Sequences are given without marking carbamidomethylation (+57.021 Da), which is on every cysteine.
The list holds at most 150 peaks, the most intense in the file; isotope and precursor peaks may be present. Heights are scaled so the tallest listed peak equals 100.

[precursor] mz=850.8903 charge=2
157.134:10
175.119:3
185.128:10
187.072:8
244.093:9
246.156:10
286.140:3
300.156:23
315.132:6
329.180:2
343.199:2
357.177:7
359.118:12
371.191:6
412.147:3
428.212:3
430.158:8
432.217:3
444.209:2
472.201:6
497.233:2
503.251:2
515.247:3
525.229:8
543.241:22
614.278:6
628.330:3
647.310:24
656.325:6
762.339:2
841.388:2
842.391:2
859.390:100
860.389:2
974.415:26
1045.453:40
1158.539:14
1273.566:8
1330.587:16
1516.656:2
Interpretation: IADAGDIADPDGSAGEAR
ID confidence: 0.99
Close rivals: -
PTMs: none
Calculated mass: 1699.7649 Da
Intensity explained: 93%
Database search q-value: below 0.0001
Observed mass: 1699.766 Da
Order not shown by the fragments: I1-A2, G12-A14, G15-E16
What each peak is: 859.390 y9, 1045.453 y11, 974.415 y10, 647.310 y7, 300.156 b3, 543.241 b6, 1330.587 y14, 1158.539 y12, 359.118 int. DAGD, 185.128 b2, 246.156 y2, 157.134 a2, 244.093 int. DAG, 1273.566 y13, 187.072 int. AD, 525.229 b6-H2O, 357.177 int. AGDI, 371.191 b4, 315.132 int. ADAG, 656.325 b7, 175.119 y1, 428.212 b5, 515.247 a6, 628.330 a7, 432.217 y4, 286.140 int. GDI, 1516.656 y16, 842.391 b9, 762.339 y8, 860.389 y9 isotope, 343.199 a4, 841.388 y9-H2O

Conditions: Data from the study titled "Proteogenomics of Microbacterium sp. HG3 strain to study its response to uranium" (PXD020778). The sample was obtained from Microbacterium sp. Sample conditions: strain: HG3. Enzyme: trypsin. Instrument used: Q Exactive HF.